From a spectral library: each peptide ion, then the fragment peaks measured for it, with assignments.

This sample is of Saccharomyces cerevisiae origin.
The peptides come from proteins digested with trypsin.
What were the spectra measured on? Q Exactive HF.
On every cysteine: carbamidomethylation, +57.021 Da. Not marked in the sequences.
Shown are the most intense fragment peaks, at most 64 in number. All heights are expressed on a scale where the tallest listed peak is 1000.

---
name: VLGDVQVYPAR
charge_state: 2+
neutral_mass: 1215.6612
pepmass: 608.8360
peak_list:
- [84.045, 181, "Q-17 immonium"]
- [86.097, 1000, "L/I immonium"]
- [101.071, 257, "Q immonium"]
- [110.072, 127]
- [115.087, 31]
- [120.081, 447]
- [129.102, 419]
- [136.076, 341, "Y immonium"]
- [141.102, 45]
- [147.113, 118]
- [153.066, 25]
- [155.118, 26]
- [157.134, 65]
- [166.086, 46]
- [169.097, 106]
- [172.072, 21]
- [173.128, 117]
- [175.119, 224, "y1"]
- [181.061, 69]
- [183.149, 81]
- [185.165, 295, "a2"]
- [191.118, 70]
- [197.128, 43]
- [199.181, 179]
- [211.144, 23]
- [212.102, 31]
- [213.160, 41, "b2"]
- [215.139, 103]
- [221.129, 129]
- [227.175, 135]
- [228.134, 136]
- [231.111, 25]
- [233.165, 31]
- [239.341, 22]
- [240.134, 39]
- [243.134, 47]
- [250.119, 29]
- [256.092, 27]
- [267.109, 27]
- [272.124, 25, "internal-GDV"]
- [282.181, 21]
- [286.139, 44, "internal-LGD"]
- [301.187, 30]
- [305.161, 25]
- [314.171, 22]
- [322.187, 106]
- [326.182, 72, "y3-17"]
- [343.207, 87, "y3"]
- [371.155, 75]
- [468.268, 125]
- [506.269, 45, "y4"]
- [548.282, 117]
- [605.342, 41, "y5"]
- [654.391, 22]
- [711.344, 21]
- [712.346, 22]
- [716.368, 27, "y6-17"]
- [733.398, 122, "y6"]
- [746.356, 23]
- [832.467, 84, "y7"]
- [841.484, 22]
- [869.413, 36]
- [870.417, 37]
- [1004.517, 92, "y9"]
P(correct): 0.99

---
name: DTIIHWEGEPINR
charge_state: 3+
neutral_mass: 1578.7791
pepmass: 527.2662
peak_list:
- [110.072, 975, "H immonium"]
- [116.071, 40]
- [120.081, 433]
- [126.055, 221]
- [129.102, 493]
- [136.076, 167]
- [143.118, 50]
- [144.065, 611]
- [147.113, 142]
- [156.077, 238]
- [157.133, 435]
- [166.061, 197]
- [170.060, 85]
- [171.076, 118]
- [175.119, 334, "y1"]
- [178.133, 42]
- [183.149, 300, "internal-PI-28"]
- [187.144, 113]
- [189.087, 424, "a2"]
- [197.128, 82]
- [199.180, 106]
- [201.123, 112]
- [207.112, 67]
- [211.144, 105, "internal-PI"]
- [216.098, 44]
- [217.082, 145, "b2"]
- [222.123, 47]
- [223.155, 95, "internal-IH-28"]
- [228.134, 203, "internal-IN"]
- [234.123, 131]
- [240.134, 113]
- [250.153, 80, "y4^2+"]
- [251.150, 358, "internal-IH"]
- [255.107, 42]
- [260.196, 158]
- [269.160, 194]
- [272.136, 156, "y2-17"]
- [276.134, 74]
- [284.160, 42]
- [289.162, 190, "y2"]
- [296.150, 167, "internal-HW-28"]
- [306.118, 43]
- [312.154, 160, "b3-18"]
- [324.145, 198, "internal-HW"]
- [339.143, 41]
- [341.218, 43]
- [346.223, 80]
- [355.160, 233]
- [364.234, 214, "internal-IIH"]
- [402.246, 308, "y3"]
- [437.229, 39, "internal-IHW"]
- [440.250, 104]
- [468.245, 88]
- [482.271, 182, "y4-17"]
- [487.322, 150]
- [499.298, 1000, "y4"]
- [569.274, 86, "y9^2+"]
- [586.391, 107]
- [639.251, 83]
- [685.362, 251, "y6"]
- [755.365, 129]
- [796.394, 89, "y7-18"]
- [814.403, 315, "y7"]
- [1000.485, 429, "y8"]
P(correct): 0.99

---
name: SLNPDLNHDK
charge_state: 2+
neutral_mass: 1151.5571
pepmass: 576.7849
peak_list:
- [84.081, 118, "K-17 immonium"]
- [86.097, 362, "L/I immonium"]
- [91.058, 18]
- [101.071, 24]
- [104.053, 18]
- [110.072, 166, "H immonium"]
- [128.107, 66]
- [129.102, 148, "y1-18"]
- [136.076, 19]
- [147.113, 158, "y1"]
- [156.077, 21]
- [167.082, 24]
- [173.128, 1000, "a2"]
- [183.113, 22, "b2-18"]
- [184.109, 47, "internal-NP-28"]
- [185.092, 118, "internal-PD-28"]
- [195.087, 38]
- [201.123, 261, "b2"]
- [212.103, 23, "internal-NP"]
- [213.087, 71, "internal-PD"]
- [217.138, 15]
- [226.118, 21]
- [229.118, 19, "internal-DL"]
- [235.082, 22]
- [239.095, 26]
- [248.161, 18]
- [252.109, 29, "internal-NH"]
- [253.093, 67, "internal-HD"]
- [259.148, 20]
- [262.140, 52, "y2"]
- [271.103, 27]
- [285.009, 26]
- [300.219, 15]
- [310.104, 17]
- [326.169, 18, "internal-PDL"]
- [332.160, 44]
- [341.194, 23]
- [348.232, 16]
- [355.069, 86]
- [359.239, 20]
- [367.136, 16, "internal-NHD"]
- [368.158, 17]
- [381.188, 17, "y3-18"]
- [391.243, 15]
- [399.199, 123, "y3"]
- [419.706, 107, "y7^2+"]
- [439.199, 20]
- [440.213, 61, "internal-LNPD"]
- [461.175, 22]
- [463.192, 24]
- [480.219, 44, "internal-DLNH"]
- [496.216, 45, "y4-17"]
- [513.241, 67, "y4"]
- [549.276, 52]
- [609.299, 25, "y5-17"]
- [626.324, 94, "y5"]
- [692.299, 60, "internal-PDLNHD"]
- [724.325, 17, "y6-17"]
- [741.350, 59, "y6"]
- [747.400, 20]
- [785.362, 16]
- [820.391, 41, "y7-18"]
- [838.402, 129, "y7"]
- [1111.108, 16]
P(correct): 0.99